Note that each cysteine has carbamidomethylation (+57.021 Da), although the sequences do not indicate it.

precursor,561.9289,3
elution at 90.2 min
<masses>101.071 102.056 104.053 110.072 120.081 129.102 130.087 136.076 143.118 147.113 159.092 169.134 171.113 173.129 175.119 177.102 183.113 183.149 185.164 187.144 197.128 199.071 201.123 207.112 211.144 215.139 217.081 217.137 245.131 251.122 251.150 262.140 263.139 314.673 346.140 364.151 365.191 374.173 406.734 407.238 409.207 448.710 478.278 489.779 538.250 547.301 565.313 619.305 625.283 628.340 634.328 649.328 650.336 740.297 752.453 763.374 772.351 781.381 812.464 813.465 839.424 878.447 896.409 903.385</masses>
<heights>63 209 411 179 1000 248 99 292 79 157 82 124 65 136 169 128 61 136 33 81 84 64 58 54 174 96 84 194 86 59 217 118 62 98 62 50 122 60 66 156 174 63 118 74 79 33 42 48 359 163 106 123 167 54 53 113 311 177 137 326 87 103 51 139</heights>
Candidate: IHNLSSEMFSEFDK
ID confidence: 0.99
Alternative assignments: none in contention
Calculated mass: 1682.7610 Da | Precursor mass error: +2.3 ppm | Source protein: Prolactin (PRL, P01236) | Neutral mass: 1682.765 Da | Cleavage: one end was not made by the enzyme
Peak labels:
imm. E	102.056
imm. M	104.053
imm. H	110.072
imm. F	120.081
y1-H2O	129.102
y1-NH3	130.087
y1	147.113
internal-LS-CO	173.129
internal-LS-H2O	183.113
internal-SE-H2O	199.071
internal-LS	201.123
internal-SE	217.081
b2	251.150
y2	262.140
internal-FSE-H2O	346.140
internal-FSE	364.151
b3	365.191
y3	409.207
b4	478.278
y4	538.250
b5-H2O	547.301
b5	565.313
y5	625.283
b6-H2O	634.328
b7-H2O	763.374
y6	772.351
b7	781.381
y7	903.385

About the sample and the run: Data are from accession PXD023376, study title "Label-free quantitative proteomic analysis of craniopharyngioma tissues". organism=Homo sapiens. Frozen tumor tissue digested with trypsin; label-free nanoLC-MS/MS on Ultimate 3000 RSLC with EASY-Spray C18 50 cm column coupled to Q Exactive Plus, data-dependent top-15 HCD acquisition. Sample conditions: material: tumor tissue; clinical group: adamantinomatous craniopharyngioma. Proteolysis was carried out with trypsin. These are HCD spectra acquired on Q Exactive Plus.